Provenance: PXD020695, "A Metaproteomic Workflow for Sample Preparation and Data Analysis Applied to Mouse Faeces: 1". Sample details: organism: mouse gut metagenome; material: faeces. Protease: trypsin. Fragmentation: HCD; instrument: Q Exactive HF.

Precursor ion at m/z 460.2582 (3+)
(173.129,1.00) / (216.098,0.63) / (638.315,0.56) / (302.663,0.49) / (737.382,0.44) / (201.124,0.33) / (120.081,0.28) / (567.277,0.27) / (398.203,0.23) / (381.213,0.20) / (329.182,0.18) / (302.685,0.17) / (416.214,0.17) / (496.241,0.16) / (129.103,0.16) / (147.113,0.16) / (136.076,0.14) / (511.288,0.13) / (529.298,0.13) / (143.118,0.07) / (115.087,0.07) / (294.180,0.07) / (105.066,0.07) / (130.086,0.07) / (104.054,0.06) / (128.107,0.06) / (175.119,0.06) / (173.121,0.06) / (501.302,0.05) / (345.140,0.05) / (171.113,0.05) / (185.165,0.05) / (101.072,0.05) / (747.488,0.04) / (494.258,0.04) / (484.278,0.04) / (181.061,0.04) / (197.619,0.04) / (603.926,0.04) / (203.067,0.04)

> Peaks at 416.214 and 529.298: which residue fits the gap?
The residue matching the gap of 113.084 is leucine or isoleucine (L/I), residue mass 113.084.

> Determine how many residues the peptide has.
Residues: 13.

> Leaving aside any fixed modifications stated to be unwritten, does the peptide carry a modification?
None to report.

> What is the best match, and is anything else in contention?
SISQILVAADSFK
Posterior probability: 0.98

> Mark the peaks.
173.129 a2; 216.098 internal-SQ; 638.315 y6; 737.382 y7; 201.124 b2; 120.081 imm(F); 567.277 y5; 398.203 b4-H2O; 381.213 y3; 329.182 internal-ISQ; 416.214 b4; 496.241 y4; 129.103 y1-H2O; 147.113 y1; 511.288 b5-H2O; 529.298 b5; 143.118 internal-VA-CO; 294.180 y2; 130.086 y1-NH3; 501.302 a5; 345.140 internal-AADS; 171.113 internal-VA; 101.072 imm(Q); 203.067 internal-DS

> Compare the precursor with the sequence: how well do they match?
m/z calculated: 460.2574. Resulting error: +1.7 ppm.

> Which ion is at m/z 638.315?
m/z 638.315 is assigned as y6, that is, the last 6 residues (AADSFK), charge 1+.

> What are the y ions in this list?
y1, y2, y3, y4, y5, y6 and y7.

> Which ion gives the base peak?
The ion at m/z 173.129 is a2, corresponding to the first 2 residues (SI), charge 1+, minus CO.